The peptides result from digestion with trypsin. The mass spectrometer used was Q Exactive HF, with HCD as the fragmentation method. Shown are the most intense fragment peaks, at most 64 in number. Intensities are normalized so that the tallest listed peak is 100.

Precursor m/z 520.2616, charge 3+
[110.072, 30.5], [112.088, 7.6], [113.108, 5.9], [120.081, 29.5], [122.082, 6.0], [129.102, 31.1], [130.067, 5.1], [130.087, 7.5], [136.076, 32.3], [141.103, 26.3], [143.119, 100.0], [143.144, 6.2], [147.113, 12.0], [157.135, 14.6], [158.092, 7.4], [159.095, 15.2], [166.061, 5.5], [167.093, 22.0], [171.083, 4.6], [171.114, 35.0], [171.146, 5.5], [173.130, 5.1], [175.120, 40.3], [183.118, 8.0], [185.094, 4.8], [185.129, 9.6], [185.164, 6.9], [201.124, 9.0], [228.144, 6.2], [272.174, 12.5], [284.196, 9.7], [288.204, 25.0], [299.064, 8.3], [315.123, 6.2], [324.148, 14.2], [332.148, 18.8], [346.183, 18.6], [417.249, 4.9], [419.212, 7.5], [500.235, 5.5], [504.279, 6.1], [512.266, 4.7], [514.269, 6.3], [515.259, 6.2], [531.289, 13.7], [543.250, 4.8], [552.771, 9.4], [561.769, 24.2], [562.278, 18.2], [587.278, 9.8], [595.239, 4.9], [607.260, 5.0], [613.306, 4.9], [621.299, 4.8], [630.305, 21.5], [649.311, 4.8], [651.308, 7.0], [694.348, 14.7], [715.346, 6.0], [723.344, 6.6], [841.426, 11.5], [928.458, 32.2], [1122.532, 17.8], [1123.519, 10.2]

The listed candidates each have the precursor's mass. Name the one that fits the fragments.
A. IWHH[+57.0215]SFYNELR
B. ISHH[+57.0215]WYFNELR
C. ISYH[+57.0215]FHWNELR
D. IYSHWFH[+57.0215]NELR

IWHH[+57.0215]SFYNELR, candidate A.

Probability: 0.85
Peak identities: 110.072 imm H; 112.088 imm R-NH3; 120.081 imm F; 136.076 imm Y; 158.092 y1-NH3+; 159.095 imm W; 175.120 y1+; 272.174 a2+; 288.204 y2+; 324.148 internal WH; 332.148 internal HH[+57.0215]; 417.249 y3+; 514.269 y4-NH3+; 531.289 y4+; 552.771 y8-H2O++; 561.769 y8++; 613.306 b4-H2O+; 621.299 y9-H2O++; 630.305 y9++; 694.348 y5+; 723.344 y10++; 841.426 y6+; 928.458 y7+; 1122.532 y8+